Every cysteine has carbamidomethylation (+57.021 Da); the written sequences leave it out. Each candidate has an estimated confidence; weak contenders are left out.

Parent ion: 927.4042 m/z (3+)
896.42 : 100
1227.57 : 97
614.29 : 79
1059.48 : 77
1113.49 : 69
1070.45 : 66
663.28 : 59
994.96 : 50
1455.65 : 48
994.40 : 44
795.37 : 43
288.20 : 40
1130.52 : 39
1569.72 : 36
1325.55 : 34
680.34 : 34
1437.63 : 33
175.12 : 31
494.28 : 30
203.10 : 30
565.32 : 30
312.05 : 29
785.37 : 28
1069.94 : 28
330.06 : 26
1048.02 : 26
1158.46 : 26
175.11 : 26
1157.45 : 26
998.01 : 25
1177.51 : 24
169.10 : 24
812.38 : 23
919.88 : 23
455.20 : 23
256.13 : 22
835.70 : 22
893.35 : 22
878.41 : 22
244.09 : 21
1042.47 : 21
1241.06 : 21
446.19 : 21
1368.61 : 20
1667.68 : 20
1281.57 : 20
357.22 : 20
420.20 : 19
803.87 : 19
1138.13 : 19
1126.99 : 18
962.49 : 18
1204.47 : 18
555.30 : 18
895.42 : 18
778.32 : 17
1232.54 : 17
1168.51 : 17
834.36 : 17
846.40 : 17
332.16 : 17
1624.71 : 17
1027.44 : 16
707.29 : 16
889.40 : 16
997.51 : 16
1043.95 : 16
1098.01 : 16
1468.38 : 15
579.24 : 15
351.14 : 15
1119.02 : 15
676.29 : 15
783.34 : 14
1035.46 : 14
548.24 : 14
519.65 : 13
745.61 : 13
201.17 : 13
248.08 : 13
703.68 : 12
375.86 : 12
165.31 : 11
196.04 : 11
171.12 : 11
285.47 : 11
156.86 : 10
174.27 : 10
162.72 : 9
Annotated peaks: 169.10 = int(AP); 175.11 = a2; 175.12 = y1; 203.10 = b2; 244.09 = int(QD); 256.13 = int(PAS); 288.20 = y2; 332.16 = int(PAY); 357.22 = y3-H3PO4; 420.20 = int(PHNA); 446.19 = b4; 455.20 = y3; 494.28 = y4-H3PO4; 548.24 = b10-H2O++; 565.32 = y5-H3PO4; 579.24 = y9++; 614.29 = y11-H3PO4++; 676.29 = b6-H2O; 680.34 = y6-H3PO4; 778.32 = y6; 785.37 = y15-H3PO4++; 795.37 = y7-H3PO4; 803.87 = b16-NH3++; 812.38 = b16++; 834.36 = y15++; 893.35 = y7; 896.42 = y8-H3PO4; 994.40 = y8; 994.96 = y19-H3PO4++; 1042.47 = b9; 1043.95 = y19++; 1113.49 = b10; 1119.02 = y21-H3PO4++; 1130.52 = y10-H3PO4; 1157.45 = y9; 1158.46 = y9 13C; 1227.57 = y11-H3PO4; 1281.57 = b12; 1325.55 = y11; 1368.61 = b13; 1437.63 = b14-H2O; 1455.65 = b14; 1569.72 = y15-H3PO4; 1667.68 = y15
Suggested sequence: TTQDTFPHNAPASSPAYTDDAHS[Phospho]LR, 99%
Modified residues: phosphorylation on S23
Molecular formula: C115H171N34O45P
Calculated mass: 2779.1875 Da
Share of listed intensity explained: 60%

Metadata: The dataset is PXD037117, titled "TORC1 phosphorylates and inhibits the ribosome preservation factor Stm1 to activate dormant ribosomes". The study's record names Saccharomyces cerevisiae and Homo sapiens. Experimental condition: extract: phosphopeptides (Fe(III)-IMAC enrichment). The instrument was Orbitrap Fusion Lumos.